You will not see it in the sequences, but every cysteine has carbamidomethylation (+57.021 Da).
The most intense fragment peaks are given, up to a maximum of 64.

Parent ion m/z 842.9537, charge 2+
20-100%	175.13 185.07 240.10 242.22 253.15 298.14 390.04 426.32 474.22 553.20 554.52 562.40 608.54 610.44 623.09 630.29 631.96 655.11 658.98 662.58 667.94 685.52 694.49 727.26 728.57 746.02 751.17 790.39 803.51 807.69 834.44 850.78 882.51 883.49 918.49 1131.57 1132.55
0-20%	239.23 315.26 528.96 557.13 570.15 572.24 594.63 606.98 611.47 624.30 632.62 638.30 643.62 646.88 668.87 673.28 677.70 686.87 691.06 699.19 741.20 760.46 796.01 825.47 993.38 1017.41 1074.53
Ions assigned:
175.13,y1
390.04,y3
803.51,y7
918.49,y8
1017.41,y9
1074.53,y10
1131.57,y11
630.29,y12^2
694.49,y13^2
751.17,y14^2
185.07,b2
298.14,b3
426.32,b4
554.52,b5
882.51,b9
834.44,precursor-18^2
883.49,b9 iso1
1132.55,y11 iso1
Rank 1: LALQKGGVDANEVNTR (0.99)
Elemental formula: C70H121N23O25
Theoretical neutral mass: 1683.8904 Da
Precursor mass error: +1.5 ppm
Intensity explained: 40%
Backbone bonds with an ion: 10 of 15
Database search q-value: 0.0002
Protein: Tetratricopeptide repeat family protein (N4G62_09390, A0ABU5LQM0)
Residues: 373-388
Neutral mass: 1683.893 Da
Order taken from the database: L1-A2, A10-V13, N14-T15

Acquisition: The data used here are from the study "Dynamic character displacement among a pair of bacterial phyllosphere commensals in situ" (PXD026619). Organisms in this study: Rhizobium sp. Leaf68 and Sphingomonas sp. Leaf257. Protein cleavage by trypsin. Spectra from Orbitrap Fusion, fragmentation method HCD. The fragment scans are low resolution (about ±0.5 m/z).